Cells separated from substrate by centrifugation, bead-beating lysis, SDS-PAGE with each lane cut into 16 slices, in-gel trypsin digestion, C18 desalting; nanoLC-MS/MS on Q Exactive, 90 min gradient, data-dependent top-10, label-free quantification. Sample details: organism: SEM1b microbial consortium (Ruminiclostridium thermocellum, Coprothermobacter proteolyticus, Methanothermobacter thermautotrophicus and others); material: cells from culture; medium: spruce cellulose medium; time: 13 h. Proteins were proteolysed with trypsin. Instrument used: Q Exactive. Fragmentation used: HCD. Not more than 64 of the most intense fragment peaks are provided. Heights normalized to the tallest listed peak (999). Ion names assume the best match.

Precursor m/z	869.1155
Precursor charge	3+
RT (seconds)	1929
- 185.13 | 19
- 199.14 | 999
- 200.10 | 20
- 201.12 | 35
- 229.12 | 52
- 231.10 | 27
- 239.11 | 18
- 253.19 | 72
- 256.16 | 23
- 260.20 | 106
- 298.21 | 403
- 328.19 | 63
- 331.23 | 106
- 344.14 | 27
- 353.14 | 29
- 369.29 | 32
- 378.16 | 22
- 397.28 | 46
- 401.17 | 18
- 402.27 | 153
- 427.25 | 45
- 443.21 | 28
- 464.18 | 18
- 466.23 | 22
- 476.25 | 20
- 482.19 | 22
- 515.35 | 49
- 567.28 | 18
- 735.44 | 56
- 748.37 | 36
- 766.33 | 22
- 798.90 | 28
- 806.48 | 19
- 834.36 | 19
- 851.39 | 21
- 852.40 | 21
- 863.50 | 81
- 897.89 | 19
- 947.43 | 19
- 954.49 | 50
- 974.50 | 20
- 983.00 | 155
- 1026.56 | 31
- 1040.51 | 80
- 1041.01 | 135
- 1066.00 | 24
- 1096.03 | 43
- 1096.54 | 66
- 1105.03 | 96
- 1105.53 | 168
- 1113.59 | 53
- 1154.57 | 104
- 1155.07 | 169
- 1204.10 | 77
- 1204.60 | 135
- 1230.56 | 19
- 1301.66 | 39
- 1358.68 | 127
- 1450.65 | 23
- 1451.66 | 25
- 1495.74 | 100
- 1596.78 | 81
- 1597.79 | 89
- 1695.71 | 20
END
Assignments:
m/z 260.20: y2 +IK
m/z 331.23: y3 +A
m/z 402.27: y4 +A
m/z 515.35: y5 +I
m/z 735.44: y7 +GY
m/z 806.48: y8 +A
m/z 863.50: y9 +G
m/z 1026.56: y10 +Y
m/z 1113.59: y11 +S
m/z 1301.66: y13 +GM
m/z 1358.68: y14 +G
m/z 1495.74: y15 +H
m/z 748.37: y15 2+
m/z 1596.78: y16 +T
m/z 798.90: y16 2+
m/z 954.49: y19 2+ +PTL
m/z 983.00: y20 2+ +G
m/z 1040.51: y21 2+ +D
m/z 1105.03: y22 2+ +E
m/z 1154.57: y23 2+ +V
m/z 1204.10: y24 2+ +V
m/z 199.14: b2 +VV
m/z 298.21: b3 +V
m/z 397.28: b4 +V
m/z 1096.03: y22-H2O 2+
m/z 369.29: a4
m/z 185.13: internal IA
m/z 201.12: internal VE-CO
m/z 229.12: internal VE
m/z 239.11: internal TH
m/z 256.16: internal IAA
m/z 328.19: internal VVE
m/z 344.14: internal VED
m/z 401.17: internal VEDG
m/z 427.25: internal VVVE
m/z 443.21: internal VVED
m/z 1041.01: y21 2+ 13C
m/z 1096.54: y22-H2O 2+ 13C
m/z 1105.53: y22 2+ 13C
m/z 1155.07: y23 2+ 13C
m/z 1204.60: y24 2+ 13C
m/z 1597.79: y16 13C
Sequences that fit:
  VVVVEDGPTLTHGGMSYGAGYIAAIK (confident)
Formula: C117H185N29O36S
Calculated mass: 2604.3258 Da
Precursor error: -0.4 ppm
Bonds covered: 19 of 25
Measured neutral mass: 2604.325 Da